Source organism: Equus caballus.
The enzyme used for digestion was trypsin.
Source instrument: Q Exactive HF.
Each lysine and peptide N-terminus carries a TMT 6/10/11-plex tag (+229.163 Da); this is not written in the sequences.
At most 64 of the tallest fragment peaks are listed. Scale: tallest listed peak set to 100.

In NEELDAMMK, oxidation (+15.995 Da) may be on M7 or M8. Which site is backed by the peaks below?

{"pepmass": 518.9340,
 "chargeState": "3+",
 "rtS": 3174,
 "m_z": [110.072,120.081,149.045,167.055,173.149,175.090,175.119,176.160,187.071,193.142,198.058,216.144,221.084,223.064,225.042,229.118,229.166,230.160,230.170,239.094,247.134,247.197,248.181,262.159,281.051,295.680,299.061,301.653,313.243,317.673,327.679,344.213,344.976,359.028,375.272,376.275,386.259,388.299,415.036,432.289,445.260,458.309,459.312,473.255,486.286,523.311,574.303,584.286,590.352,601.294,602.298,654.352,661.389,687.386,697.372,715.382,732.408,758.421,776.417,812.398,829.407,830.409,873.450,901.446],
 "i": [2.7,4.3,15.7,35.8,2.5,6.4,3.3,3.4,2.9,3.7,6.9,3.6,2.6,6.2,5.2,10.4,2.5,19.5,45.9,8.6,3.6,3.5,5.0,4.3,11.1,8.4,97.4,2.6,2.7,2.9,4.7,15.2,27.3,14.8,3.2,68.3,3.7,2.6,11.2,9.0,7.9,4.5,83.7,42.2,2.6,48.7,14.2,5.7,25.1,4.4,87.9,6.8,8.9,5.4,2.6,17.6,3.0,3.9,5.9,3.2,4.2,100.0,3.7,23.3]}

The observation of y2++ at 262.159 and y2 at 523.311 is consistent with M8 and inconsistent with M7. Site assignment: M8 (NEELDAMM[Oxidation]K).

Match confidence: 99%
Annotation:
187.071 internal-DA
229.118 internal-LD
230.160 y2-CH4SO++
230.170 whole tag
262.159 y2++
295.680 y3-CH4SO++
327.679 y3++
344.213 b1
376.275 y1
445.260 a2
459.312 y2-CH4SO
473.255 b2
523.311 y2
574.303 a3
584.286 b3-H2O
590.352 y3-CH4SO
602.298 b3
654.352 y3
661.389 y4-CH4SO
687.386 a4
697.372 b4-H2O
715.382 b4
776.417 y5-CH4SO
812.398 b5-H2O
830.409 b5
873.450 a6
901.446 b6